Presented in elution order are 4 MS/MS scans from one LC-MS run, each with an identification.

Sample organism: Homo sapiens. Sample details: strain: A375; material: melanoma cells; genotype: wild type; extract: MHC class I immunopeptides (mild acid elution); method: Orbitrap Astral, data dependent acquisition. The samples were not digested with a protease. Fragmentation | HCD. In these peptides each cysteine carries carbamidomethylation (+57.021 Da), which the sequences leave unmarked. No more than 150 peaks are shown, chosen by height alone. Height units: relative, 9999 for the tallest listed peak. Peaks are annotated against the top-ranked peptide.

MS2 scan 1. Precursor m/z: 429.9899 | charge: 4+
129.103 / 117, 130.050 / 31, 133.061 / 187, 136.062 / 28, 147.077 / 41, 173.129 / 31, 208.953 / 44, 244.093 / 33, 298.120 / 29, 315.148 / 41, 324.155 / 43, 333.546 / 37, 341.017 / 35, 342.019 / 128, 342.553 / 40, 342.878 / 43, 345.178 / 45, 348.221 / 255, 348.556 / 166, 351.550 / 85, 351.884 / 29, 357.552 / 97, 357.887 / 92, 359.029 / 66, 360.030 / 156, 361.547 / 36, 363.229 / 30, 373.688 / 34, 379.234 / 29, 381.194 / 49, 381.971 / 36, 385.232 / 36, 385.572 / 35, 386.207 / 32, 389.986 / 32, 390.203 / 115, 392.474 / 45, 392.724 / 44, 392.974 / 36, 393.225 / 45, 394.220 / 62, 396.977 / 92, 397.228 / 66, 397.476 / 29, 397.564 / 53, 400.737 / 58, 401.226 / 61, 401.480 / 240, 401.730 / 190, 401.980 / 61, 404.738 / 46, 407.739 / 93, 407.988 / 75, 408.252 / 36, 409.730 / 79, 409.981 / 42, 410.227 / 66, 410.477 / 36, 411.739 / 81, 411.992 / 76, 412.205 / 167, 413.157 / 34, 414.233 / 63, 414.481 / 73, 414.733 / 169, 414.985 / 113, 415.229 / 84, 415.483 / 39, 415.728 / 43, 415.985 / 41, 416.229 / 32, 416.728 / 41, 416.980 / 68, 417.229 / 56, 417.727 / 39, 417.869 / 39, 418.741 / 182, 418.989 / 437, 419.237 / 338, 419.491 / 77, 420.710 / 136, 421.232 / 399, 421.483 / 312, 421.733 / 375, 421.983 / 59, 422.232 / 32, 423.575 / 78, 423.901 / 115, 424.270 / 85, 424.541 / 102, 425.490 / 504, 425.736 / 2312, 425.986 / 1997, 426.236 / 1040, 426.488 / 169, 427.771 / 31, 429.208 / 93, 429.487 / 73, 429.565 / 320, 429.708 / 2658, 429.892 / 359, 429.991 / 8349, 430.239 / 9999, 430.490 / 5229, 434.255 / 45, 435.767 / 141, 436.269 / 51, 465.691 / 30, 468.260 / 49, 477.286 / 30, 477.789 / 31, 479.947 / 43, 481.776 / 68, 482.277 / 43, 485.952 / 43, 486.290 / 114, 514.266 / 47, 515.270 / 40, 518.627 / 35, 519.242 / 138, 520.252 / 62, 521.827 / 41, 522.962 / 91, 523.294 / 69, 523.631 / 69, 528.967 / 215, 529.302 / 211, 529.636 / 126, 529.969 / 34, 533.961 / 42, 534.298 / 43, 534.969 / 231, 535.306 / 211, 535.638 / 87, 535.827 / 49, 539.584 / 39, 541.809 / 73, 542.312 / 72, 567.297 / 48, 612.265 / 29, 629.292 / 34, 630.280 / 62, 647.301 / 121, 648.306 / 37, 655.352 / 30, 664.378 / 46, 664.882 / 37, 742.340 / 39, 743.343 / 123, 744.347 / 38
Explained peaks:
y1 +N	133.061
y3 +KE	390.203
y4 +E	519.242
y5 +Q	647.301
y5++	324.155
y6++ +V	373.688
y10++	567.297
y12+++ +LR	468.260
b8++	435.767
b9++ +T	486.290
b10++ +V	535.827
b10+++	357.552
b12++ +QE	664.378
b13+++ +K	485.952
b14+++ +E	528.967
y2-H2O	244.093
y5-H2O	629.292
y5-NH3	630.280
y5-H2O++	315.148
b9-H2O++	477.286
prec-H2O++++	425.490
prec-NH3++++	425.736
prec++++	429.991
internal-QEK	386.207
b10+++ iso1	357.887
prec-NH3++++ iso1	425.986
prec-NH3++++ iso2	426.236
prec-NH3++++ iso3	426.488
prec++++ iso1	430.239
prec++++ iso2	430.490
b8++ iso1	436.269
b9-H2O++ iso1	477.789
b14+++ iso1	529.302
b14+++ iso2	529.636
b14+++ iso3	529.969
y5 iso1	648.306
b12++ iso1	664.882
Peptide matches:
  TGRLRGTKTVQEKEN: 99%
Elemental formula: C70H125N25O25 | Theoretical neutral mass: 1715.9278 Da | Taxon: Homo sapiens | Observed mass: 1715.930 Da

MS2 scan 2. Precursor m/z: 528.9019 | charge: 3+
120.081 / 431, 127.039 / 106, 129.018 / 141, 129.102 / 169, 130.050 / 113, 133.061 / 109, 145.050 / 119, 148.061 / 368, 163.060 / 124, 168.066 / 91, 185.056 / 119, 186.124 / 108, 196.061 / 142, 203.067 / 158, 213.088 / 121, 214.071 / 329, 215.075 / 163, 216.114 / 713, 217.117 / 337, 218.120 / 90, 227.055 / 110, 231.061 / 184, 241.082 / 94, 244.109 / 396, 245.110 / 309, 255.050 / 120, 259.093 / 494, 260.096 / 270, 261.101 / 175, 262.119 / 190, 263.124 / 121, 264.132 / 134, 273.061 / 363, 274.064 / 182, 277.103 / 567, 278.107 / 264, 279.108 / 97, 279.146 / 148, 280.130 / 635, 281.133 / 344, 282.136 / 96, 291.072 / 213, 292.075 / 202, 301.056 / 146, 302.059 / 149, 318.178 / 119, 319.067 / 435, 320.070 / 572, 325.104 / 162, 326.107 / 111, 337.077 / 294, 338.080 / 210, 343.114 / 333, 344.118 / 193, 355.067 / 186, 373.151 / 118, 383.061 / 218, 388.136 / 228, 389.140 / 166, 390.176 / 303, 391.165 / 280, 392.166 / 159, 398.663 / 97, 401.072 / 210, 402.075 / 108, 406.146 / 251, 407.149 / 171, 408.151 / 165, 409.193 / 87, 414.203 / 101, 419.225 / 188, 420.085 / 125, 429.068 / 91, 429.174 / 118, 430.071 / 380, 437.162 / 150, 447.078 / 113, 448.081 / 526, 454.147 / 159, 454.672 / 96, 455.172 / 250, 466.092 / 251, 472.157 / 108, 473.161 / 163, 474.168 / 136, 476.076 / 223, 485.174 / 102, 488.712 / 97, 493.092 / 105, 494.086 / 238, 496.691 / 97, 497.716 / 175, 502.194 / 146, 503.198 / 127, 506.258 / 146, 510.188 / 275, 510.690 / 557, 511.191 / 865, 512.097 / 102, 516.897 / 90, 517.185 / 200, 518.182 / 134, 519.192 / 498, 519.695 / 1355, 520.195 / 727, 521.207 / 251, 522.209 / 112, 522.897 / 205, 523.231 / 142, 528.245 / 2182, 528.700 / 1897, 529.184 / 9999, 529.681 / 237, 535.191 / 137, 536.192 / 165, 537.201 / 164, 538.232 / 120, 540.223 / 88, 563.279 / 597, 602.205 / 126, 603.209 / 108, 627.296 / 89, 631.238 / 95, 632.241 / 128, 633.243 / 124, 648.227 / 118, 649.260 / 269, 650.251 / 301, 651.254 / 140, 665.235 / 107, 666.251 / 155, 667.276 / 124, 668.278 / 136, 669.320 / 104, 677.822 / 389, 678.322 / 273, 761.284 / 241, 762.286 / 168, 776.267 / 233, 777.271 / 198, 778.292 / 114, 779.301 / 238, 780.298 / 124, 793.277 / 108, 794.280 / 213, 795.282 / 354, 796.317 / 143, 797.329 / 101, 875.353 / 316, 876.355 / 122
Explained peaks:
y1 +N	133.061
y3 +GK	318.178
y4 +T	419.225
y5 +S	506.258
y6 +G	563.279
y13++	627.296
y14++ +T	677.822
b2 +DD	231.061
b9	875.353
b11++ +FG	540.223
b9-H2O++	429.174
a2	203.067
prec-H2O+++	522.897
immonium F	120.081
prec-H2O+++ iso1	523.231
y14++ iso1	678.322
b9 iso1	876.355
Peptide matches:
  DDTERGSGGFGSTGKN: 90%
Elemental formula: C62H97N21O28 | Theoretical neutral mass: 1583.6812 Da | Taxon: Homo sapiens | Observed mass: 1583.684 Da
Likely interfering peptide: FGGEEEEEE, charge 2, m/z 527.70; its peaks: y1 148.061, b3 262.119, y2 277.103, y3 406.146, y4 535.191, b7 778.292, y6 793.277

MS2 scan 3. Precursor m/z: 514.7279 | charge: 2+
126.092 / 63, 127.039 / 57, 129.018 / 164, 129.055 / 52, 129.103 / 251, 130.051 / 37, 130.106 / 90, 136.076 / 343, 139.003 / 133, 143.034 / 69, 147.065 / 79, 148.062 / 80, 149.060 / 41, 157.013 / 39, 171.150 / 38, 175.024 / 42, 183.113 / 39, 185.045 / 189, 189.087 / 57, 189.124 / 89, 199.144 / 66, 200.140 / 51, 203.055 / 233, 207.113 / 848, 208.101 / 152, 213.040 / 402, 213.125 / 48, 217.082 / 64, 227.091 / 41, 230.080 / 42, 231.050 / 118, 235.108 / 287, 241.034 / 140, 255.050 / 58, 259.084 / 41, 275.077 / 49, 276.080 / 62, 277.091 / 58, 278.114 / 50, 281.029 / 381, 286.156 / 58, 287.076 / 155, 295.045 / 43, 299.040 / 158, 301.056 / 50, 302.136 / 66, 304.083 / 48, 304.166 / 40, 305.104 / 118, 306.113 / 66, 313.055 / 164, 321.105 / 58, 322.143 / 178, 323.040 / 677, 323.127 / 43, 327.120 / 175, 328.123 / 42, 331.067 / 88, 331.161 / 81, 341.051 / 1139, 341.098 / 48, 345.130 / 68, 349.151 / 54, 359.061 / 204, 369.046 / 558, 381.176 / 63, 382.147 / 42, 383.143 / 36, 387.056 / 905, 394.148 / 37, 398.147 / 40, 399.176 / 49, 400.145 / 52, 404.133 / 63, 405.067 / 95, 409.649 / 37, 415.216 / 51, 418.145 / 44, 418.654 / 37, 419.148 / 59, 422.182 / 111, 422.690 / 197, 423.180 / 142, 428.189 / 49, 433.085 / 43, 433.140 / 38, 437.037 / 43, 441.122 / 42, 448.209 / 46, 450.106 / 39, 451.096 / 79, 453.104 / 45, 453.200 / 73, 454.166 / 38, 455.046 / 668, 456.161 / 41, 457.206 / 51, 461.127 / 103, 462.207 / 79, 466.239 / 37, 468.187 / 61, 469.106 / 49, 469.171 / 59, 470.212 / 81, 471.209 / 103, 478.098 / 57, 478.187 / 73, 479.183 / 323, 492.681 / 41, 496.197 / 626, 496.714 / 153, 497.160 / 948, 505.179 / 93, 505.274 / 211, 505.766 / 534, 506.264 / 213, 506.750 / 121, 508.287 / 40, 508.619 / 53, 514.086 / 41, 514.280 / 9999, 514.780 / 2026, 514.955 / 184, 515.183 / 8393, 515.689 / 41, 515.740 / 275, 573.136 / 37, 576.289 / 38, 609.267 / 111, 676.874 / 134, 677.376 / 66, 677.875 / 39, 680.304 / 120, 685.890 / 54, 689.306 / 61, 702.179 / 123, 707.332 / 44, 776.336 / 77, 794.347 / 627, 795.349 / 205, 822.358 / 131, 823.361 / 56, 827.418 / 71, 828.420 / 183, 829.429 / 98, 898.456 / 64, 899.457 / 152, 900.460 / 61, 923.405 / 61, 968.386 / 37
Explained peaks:
y5	609.267
y6 +A	680.304
y7 +N	794.347
b2 +AY	235.108
b3 +N	349.151
b5 +AR	576.289
b6 +M	707.332
b7 +D	822.358
b8 +T	923.405
b8++	462.207
y2-H2O	189.087
y7-H2O	776.336
b8-H2O++	453.200
a2	207.113
immonium Y	136.076
y7 iso1	795.349
b7 iso1	823.361
Peptide matches:
  AYNARMDTS: 98%
Elemental formula: C41H65N13O16S | Theoretical neutral mass: 1027.4393 Da | Taxon: Homo sapiens | Observed mass: 1027.441 Da

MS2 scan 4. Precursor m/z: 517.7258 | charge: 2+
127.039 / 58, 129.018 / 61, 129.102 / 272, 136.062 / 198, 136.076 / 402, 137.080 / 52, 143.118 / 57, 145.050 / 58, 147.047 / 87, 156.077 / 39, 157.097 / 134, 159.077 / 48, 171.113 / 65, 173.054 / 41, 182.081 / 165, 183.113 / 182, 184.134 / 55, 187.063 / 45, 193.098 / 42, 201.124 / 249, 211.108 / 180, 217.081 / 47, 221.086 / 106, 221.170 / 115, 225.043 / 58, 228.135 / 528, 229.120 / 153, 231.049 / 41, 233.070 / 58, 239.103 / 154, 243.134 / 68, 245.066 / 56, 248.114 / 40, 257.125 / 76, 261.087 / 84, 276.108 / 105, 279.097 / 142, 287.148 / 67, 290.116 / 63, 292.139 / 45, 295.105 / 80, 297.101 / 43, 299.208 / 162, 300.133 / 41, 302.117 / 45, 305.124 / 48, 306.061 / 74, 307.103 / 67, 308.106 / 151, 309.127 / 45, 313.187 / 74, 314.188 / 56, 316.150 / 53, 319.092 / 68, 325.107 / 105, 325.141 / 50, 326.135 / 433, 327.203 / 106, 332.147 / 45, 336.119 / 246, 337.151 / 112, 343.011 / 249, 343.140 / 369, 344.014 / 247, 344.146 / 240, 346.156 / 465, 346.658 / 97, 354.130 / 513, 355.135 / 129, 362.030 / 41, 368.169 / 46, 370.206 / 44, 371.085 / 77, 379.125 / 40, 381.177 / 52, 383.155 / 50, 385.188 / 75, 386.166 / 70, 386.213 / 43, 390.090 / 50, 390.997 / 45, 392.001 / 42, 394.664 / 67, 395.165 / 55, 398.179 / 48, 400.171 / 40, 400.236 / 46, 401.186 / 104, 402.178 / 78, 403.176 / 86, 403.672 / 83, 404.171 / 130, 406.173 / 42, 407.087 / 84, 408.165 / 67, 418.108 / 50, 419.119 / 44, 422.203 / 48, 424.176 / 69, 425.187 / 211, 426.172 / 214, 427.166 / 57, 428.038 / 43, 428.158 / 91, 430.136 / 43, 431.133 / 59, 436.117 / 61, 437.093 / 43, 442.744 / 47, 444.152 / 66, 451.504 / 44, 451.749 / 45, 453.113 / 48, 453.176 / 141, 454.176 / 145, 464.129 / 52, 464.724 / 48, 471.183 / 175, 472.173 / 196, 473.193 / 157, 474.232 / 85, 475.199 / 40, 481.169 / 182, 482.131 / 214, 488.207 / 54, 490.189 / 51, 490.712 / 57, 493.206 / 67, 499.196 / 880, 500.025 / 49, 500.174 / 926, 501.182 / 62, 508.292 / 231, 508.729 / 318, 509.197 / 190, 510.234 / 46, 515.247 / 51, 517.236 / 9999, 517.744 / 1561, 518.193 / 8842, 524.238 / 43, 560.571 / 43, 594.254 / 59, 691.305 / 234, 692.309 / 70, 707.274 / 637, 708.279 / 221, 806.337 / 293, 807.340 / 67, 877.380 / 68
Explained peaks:
y1 +Y	182.081
y3 +HS	406.173
y4 +S	493.206
y5 +T	594.254
y6 +P	691.305
y6++	346.156
y7 +D	806.337
y7++	403.672
b2 +EV	229.120
y4-H2O	475.199
y6-H2O++	337.151
y7-H2O++	394.664
b2-H2O	211.108
b3-H2O	326.135
b5-H2O	524.238
a2	201.124
a3	316.150
prec-H2O++	508.729
internal-PTSHS	510.234
immonium Y	136.076
immonium Y iso1	137.080
y6++ iso1	346.658
y7-H2O++ iso1	395.165
y6 iso1	692.309
y7 iso1	807.340
Peptide matches:
  EVDPTSHSY: 99%
Elemental formula: C44H63N11O18 | Theoretical neutral mass: 1033.4353 Da | Taxon: Homo sapiens | Observed mass: 1033.437 Da